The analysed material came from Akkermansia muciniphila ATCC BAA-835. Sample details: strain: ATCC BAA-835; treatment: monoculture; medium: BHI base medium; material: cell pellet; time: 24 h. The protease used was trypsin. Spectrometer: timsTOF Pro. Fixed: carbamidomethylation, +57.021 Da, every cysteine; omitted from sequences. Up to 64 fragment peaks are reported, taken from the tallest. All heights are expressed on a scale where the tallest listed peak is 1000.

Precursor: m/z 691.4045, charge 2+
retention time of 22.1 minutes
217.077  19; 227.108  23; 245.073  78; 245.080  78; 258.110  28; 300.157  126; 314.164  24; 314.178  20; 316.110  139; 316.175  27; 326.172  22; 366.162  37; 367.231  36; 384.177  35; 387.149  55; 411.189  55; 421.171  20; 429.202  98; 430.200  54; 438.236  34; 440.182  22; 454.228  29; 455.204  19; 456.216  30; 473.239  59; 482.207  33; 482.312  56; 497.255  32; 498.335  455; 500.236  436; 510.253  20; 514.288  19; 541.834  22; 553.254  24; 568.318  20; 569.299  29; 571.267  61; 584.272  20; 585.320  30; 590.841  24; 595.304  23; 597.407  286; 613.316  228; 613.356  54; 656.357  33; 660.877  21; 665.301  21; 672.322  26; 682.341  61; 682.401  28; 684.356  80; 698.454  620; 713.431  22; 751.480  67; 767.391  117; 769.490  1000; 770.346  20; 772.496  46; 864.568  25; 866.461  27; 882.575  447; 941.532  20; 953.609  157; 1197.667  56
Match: ALDEALATVPLIR
How sure: very high
Mods: none | Calculated monoisotopic mass: 1380.7977 Da | Precursor mass error: -2.3 ppm | Taxon: Akkermansia muciniphila | Observed mass: 1380.794 Da | Order not shown by the fragments: A1-L2, P10-R13
Assigned peaks:
217.077  19 <?>; 227.108  23 <?>; 245.073  78 <?>; 245.080  78 <?>; 258.110  28 <?>; 300.157  126 <b3>; 314.164  24 <?>; 314.178  20 <?>; 316.110  139 <?>; 316.175  27 <?>; 326.172  22 <?>; 366.162  37 <?>; 367.231  36 <?>; 384.177  35 <?>; 387.149  55 <?>; 411.189  55 <b4-H2O>; 421.171  20 <?>; 429.202  98 <b4>; 430.200  54 <?>; 438.236  34 <?>; 440.182  22 <?>; 454.228  29 <?>; 455.204  19 <?>; 456.216  30 <?>; 473.239  59 <?>; 482.207  33 <?>; 482.312  56 <?>; 497.255  32 <?>; 498.335  455 <y4>; 500.236  436 <b5>; 510.253  20 <?>; 514.288  19 <?>; 541.834  22 <y10(2+)>; 553.254  24 <?>; 568.318  20 <?>; 569.299  29 <?>; 571.267  61 <?>; 584.272  20 <?>; 585.320  30 <a6>; 590.841  24 <y11-NH3(2+)>; 595.304  23 <b6-H2O>; 597.407  286 <y5>; 613.316  228 <b6>; 613.356  54 <?>; 656.357  33 <a7>; 660.877  21 <?>; 665.301  21 <?>; 672.322  26 <?>; 682.341  61 <?>; 682.401  28 <p-H2O(2+)>; 684.356  80 <b7>; 698.454  620 <y6>; 713.431  22 <?>; 751.480  67 <y7-H2O>; 767.391  117 <b8-H2O>; 769.490  1000 <y7>; 770.346  20 <?>; 772.496  46 <?>; 864.568  25 <y8-H2O>; 866.461  27 <b9-H2O>; 882.575  447 <y8>; 941.532  20 <?>; 953.609  157 <y9>; 1197.667  56 <y11>